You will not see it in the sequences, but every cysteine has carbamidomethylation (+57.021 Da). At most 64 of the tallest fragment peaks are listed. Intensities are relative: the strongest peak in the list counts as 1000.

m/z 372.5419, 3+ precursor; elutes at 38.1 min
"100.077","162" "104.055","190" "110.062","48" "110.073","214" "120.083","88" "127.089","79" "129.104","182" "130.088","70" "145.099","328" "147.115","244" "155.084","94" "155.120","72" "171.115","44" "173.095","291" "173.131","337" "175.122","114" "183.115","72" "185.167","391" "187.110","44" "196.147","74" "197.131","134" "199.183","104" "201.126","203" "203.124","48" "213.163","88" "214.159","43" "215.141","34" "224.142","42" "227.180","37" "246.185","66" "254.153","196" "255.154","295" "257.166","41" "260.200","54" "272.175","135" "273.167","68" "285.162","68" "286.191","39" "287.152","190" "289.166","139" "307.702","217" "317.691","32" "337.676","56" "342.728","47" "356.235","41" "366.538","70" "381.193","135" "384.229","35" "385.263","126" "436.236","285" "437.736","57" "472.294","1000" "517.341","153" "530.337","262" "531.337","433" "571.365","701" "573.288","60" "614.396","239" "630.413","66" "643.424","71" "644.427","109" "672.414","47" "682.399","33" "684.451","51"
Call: QLLSTHFGGR (prob. 98%)
Molecular formula: C49H78N16O14
Precursor mass error: +13.9 ppm
Intensity explained: 15%
Bonds covered: 7 of 9
Source protein: GMP synthase [glutamine-hydrolyzing] (guaA, A0A1D2LS55)
Location: 87-96
Species: Brochothrix thermosphacta
Measured neutral mass: 1114.604 Da
Order taken from the database: Q1-L2
Interpreted peaks:
175.122,y1
289.166,y3
436.236,y4
287.152,y5²⁺
337.676,y6²⁺
381.193,y7²⁺
437.736,y8²⁺
224.142,b2-H2O
214.159,a2
366.538,parent-H2O³⁺
110.073,imm. H
120.083,imm. F

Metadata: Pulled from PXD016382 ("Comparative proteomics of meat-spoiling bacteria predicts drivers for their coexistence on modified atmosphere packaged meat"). Experimental condition: material: bacterial cells; medium: meat simulation medium; time: exponential growth phase. Enzyme: trypsin. The peptide ions were fragmented by HCD; the mass spectrometer was Q Exactive HF-X.